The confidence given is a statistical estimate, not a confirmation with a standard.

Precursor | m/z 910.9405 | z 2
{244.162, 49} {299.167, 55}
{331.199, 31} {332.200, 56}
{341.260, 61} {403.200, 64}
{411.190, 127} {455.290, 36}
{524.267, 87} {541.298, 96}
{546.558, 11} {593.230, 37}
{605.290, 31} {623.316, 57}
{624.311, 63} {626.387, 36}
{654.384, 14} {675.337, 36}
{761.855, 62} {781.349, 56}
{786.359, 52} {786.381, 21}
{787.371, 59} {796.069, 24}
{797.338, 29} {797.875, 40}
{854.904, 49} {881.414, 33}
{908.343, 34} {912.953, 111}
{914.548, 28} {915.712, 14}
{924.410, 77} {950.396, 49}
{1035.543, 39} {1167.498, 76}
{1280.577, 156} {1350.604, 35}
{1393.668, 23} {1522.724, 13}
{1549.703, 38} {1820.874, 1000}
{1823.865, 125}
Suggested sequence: LNAELIDEHYYESPK [99%]
Modifications: none
Molecular formula: C82H121N19O28
Monoisotopic mass: 1819.8628 Da
Precursor error: +2.0 ppm
Explained intensity: 63%
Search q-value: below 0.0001
Species: Flavobacterium johnsoniae
Stretches of unproven order: L1-A3, D7-H9, Y11-E12, P14-K15
Fragment annotation:
244.162,y2
331.199,y3
623.316,y5
786.359,y6
1167.498,y9
1280.577,y10
1393.668,y11
1522.724,y12
761.855,y12²⁺
299.167,b3
541.298,b5
654.384,b6
605.290,y5-H2O
411.190,b4-NH3
524.267,b5-NH3
881.414,b8-NH3
626.387,a6
1820.874,prec

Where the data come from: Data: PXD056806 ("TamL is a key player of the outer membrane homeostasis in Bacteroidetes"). The biological source of the sample is Flavobacterium johnsoniae. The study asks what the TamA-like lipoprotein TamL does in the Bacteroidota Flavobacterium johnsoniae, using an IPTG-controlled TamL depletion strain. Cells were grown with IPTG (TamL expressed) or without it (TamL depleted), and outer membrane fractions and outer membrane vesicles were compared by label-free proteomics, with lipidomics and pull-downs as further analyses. Protein digestion was performed with trypsin. Spectrometer: timsTOF Pro.